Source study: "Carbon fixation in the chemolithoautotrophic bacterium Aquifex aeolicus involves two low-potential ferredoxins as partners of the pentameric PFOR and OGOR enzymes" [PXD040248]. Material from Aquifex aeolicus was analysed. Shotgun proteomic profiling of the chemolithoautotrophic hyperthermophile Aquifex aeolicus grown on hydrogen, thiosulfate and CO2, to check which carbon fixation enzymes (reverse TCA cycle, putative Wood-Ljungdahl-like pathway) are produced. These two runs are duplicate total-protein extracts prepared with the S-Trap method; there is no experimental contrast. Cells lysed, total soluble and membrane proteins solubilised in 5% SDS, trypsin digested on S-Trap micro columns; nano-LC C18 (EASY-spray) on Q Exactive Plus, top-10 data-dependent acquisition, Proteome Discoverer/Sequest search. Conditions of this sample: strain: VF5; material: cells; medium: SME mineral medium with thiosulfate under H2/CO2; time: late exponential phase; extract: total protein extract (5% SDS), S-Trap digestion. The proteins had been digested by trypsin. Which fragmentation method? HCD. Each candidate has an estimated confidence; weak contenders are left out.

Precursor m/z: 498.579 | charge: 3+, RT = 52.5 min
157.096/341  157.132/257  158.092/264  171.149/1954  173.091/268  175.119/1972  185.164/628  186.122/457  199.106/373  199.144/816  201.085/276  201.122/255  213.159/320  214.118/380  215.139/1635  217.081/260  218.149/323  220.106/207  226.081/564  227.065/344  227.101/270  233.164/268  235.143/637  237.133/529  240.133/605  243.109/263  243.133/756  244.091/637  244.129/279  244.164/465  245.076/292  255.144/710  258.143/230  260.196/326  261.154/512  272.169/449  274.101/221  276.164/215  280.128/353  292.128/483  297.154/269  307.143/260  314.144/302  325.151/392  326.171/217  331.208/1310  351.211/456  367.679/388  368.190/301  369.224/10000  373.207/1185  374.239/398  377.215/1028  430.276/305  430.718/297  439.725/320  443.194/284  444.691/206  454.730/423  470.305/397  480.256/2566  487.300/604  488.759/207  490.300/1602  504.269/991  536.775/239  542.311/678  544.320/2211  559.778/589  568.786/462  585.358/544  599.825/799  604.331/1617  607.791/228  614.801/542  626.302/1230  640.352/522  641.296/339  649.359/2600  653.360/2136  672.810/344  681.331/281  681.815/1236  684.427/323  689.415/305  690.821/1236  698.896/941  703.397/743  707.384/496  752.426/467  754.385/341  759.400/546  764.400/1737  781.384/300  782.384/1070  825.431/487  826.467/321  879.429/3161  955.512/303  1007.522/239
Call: IEDEKDGYGGVGVR [0.99]
Modifications: none; Formula: C63H100N18O24; Monoisotopic mass: 1492.7158 Da; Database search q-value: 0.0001; Taxon: Aquifex aeolicus
Peaks accounted for: {"158.09": "y1-NH3", "175.12": "y1", "214.12": "internal-GGV", "215.14": "a2", "243.13": "b2", "331.21": "y3", "430.28": "y4", "487.30": "y5", "504.27": "y10²⁺", "544.32": "y6", "559.78": "y11-H2O²⁺", "568.79": "y11²⁺", "626.30": "y12²⁺", "681.82": "y13-H2O²⁺", "690.82": "y13²⁺", "707.38": "y7", "764.40": "y8", "879.43": "y9", "1007.52": "y10"}
Probably mixed in: VVVDKEHTTIIGGK (3+), giving b2 199.14, y3 261.15, y4 374.24, y7 689.42, y9 955.51